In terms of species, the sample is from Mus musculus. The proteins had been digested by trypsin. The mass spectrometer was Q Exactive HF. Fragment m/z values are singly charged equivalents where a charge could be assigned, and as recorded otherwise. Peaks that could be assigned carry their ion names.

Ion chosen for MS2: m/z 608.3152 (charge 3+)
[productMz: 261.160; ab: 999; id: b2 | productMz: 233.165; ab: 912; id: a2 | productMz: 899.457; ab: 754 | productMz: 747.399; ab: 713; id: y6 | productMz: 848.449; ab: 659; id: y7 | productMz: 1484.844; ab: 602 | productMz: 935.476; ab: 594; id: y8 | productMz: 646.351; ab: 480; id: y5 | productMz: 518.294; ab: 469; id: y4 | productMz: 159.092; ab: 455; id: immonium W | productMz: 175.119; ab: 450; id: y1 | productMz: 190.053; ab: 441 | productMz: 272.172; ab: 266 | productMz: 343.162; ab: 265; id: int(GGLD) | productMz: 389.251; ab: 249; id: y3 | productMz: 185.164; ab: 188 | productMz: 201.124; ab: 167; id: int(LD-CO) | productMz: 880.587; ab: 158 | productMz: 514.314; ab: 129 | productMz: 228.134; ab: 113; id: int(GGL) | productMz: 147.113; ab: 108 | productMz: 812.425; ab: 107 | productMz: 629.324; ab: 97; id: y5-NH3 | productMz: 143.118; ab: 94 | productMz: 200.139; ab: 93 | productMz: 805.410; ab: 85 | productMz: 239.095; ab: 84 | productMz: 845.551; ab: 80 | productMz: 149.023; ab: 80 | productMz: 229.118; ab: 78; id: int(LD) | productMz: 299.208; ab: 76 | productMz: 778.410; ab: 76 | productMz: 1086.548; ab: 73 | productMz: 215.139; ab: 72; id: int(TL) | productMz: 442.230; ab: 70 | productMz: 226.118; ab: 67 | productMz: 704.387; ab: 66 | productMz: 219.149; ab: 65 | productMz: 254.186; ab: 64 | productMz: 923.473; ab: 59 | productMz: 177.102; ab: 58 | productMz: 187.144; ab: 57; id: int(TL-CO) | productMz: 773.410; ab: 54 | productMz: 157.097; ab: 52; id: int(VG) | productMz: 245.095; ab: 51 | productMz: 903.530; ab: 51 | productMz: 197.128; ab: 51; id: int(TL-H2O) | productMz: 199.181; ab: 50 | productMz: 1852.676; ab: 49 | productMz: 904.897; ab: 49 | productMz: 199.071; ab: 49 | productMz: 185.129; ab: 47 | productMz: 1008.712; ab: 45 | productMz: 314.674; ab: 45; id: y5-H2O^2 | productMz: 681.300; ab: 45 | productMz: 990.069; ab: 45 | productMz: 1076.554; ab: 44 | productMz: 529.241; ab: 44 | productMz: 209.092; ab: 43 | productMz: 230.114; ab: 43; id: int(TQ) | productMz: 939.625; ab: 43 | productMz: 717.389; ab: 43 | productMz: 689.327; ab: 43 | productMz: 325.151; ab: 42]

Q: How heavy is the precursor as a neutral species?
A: Computed: 1821.924 Da. Method: (m/z − 1.00728) × 3.

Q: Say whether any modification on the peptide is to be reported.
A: Nope.

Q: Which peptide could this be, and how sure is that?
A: LFVGGLDWSTTQETLR
Assignment confidence: very high, 99%
Other candidates: none close